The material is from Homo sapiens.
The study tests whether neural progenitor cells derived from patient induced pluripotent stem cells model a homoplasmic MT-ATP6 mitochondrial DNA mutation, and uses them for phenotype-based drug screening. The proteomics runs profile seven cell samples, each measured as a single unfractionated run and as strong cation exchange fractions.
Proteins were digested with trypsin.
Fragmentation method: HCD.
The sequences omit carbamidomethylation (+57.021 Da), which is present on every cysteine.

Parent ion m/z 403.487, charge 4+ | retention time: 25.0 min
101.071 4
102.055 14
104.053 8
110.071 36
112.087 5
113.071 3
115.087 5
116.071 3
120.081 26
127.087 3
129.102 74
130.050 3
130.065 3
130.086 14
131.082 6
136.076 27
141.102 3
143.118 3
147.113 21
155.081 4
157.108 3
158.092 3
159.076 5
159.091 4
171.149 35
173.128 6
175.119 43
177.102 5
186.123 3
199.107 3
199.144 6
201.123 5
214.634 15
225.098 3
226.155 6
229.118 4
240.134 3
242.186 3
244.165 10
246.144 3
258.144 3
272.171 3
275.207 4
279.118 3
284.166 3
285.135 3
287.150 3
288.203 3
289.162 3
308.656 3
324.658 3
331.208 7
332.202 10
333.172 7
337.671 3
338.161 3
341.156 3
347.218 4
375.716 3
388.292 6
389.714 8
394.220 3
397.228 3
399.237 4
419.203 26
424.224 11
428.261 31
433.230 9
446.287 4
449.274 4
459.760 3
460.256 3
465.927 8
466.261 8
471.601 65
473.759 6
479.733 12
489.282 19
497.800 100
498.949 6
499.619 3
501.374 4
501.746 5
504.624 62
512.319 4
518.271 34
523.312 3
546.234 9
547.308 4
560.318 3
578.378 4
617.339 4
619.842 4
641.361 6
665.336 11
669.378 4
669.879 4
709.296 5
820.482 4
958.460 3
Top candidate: VVFRDPYRFKKR
Confidence in the match: confident
Elemental formula: C76H119N23O16; Monoisotopic mass: 1609.9205 Da; Intensity explained: 47%; Organism: Homo sapiens
Marked peaks:
497.800 → y7²⁺
471.601 → y10³⁺
504.624 → y11³⁺
175.119 → y1
171.149 → a2
518.271 → internal VFRD
136.076 → immonium Y
120.081 → immonium F
419.203 → internal FRD
489.282 → y7-NH3²⁺
332.202 → y7³⁺
199.144 → b2
112.087 → immonium R-NH3
449.274 → y6²⁺
617.339 → b5
578.378 → y4
820.482 → internal PYRFKK
158.092 → y1-NH3
157.108 → y1-H2O